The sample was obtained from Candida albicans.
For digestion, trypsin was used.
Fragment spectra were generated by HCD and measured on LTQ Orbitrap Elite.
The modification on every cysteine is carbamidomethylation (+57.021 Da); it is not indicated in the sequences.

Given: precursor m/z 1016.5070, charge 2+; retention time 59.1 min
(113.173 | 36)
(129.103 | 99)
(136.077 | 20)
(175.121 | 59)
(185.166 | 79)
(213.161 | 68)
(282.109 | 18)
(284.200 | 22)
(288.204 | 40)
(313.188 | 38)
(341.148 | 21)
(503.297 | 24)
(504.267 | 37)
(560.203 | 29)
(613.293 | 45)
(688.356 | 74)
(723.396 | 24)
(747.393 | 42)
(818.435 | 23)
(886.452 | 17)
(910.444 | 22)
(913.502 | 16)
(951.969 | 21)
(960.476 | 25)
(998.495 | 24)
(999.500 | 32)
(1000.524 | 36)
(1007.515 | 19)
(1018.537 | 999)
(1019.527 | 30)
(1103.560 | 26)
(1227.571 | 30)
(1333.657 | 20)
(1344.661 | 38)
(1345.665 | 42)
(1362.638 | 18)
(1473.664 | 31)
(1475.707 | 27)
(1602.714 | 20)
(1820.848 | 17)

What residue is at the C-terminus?
The residue is leucine or isoleucine (L/I).

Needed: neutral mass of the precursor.
It is 2030.999 Da, since (m/z − 1.00728) × 2 gives that value.

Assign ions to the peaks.
y4+ 504.267
y6+ +PS 688.356
y12+ 1362.638
y13+ +L 1475.707
y17++ 910.444
b2+ +IV 213.161
b3+ +A 284.200
b9+ 913.502
b10+ +S 1000.524
b13+ +ETN 1344.661
b17++ 886.452
a2+ 185.166
parent-H2O++ 1007.515
int. PSK 313.188
b13+ isotope 1345.665

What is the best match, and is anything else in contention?
IVASGELKDSETNPSKDEL (0.90)

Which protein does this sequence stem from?
Peptidyl-prolyl cis-trans isomerase (cypB, A0A8H6F4I1), residues 211 to 229.

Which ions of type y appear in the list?
y4, y6, y12, y13 and y17.

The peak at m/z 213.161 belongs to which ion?
The signal at m/z 213.161 corresponds to b2+, namely the first 2 residues (IV), charge 1+.